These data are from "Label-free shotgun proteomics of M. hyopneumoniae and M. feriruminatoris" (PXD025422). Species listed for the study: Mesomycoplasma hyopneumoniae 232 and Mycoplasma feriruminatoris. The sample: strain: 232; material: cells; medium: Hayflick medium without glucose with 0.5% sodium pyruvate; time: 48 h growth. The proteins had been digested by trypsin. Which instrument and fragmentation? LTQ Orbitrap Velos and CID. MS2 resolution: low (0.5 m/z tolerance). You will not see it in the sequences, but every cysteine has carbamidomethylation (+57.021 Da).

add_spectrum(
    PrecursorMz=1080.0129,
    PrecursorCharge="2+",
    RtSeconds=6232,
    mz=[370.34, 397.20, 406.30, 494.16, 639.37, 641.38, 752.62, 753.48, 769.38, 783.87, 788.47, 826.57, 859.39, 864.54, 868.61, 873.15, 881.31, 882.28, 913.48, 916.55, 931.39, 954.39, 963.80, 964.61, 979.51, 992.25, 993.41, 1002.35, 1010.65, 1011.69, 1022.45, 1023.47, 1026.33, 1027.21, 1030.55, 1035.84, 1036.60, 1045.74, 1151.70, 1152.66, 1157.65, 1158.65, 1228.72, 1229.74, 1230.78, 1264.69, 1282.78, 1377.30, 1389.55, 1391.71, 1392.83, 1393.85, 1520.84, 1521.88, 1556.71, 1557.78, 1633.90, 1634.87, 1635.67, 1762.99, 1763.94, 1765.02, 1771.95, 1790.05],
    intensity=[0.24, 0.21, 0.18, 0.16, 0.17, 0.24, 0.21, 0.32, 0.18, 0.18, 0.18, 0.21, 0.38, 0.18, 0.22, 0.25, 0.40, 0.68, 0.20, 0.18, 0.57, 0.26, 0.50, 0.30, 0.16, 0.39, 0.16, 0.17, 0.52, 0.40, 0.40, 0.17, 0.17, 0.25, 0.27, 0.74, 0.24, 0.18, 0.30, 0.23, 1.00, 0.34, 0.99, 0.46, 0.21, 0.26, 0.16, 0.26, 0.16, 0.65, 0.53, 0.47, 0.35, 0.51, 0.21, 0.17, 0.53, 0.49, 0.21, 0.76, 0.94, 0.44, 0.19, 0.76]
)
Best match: AGKLPGEVEEFAYELEYGSA (confidence 99%)
Mods: none | Molecular formula: C98H143N21O34 | Matched intensity: 60% | Cleavages seen: 12 of 19 | Organism: Mesomycoplasma hyopneumoniae | Cleavage: one end was not made by the enzyme | Order not shown by the fragments: A1-L4, P5-V8, S19-A20
Assignments: 370.34 [b4]; 397.20 [y4]; 639.37 [y6]; 752.62 [b8]; 864.54 [b9-NH3]; 881.31 [b9]; 882.28 [b16++]; 913.48 [y8-H2O]; 931.39 [y8]; 963.80 [b17++]; 992.25 [b18++]; 1002.35 [y9]; 1010.65 [b10]; 1011.69 [b10 isotope]; 1035.84 [b19++ or y19-H2O++]; 1157.65 [b11]; 1158.65 [b11 isotope]; 1228.72 [b12]; 1229.74 [b12 isotope]; 1391.71 [b13]; 1392.83 [b13 isotope]; 1520.84 [b14]; 1633.90 [b15]; 1634.87 [b15 isotope]; 1762.99 [b16]; 1763.94 [b16 isotope]; 1771.95 [y16-H2O]; 1790.05 [y16]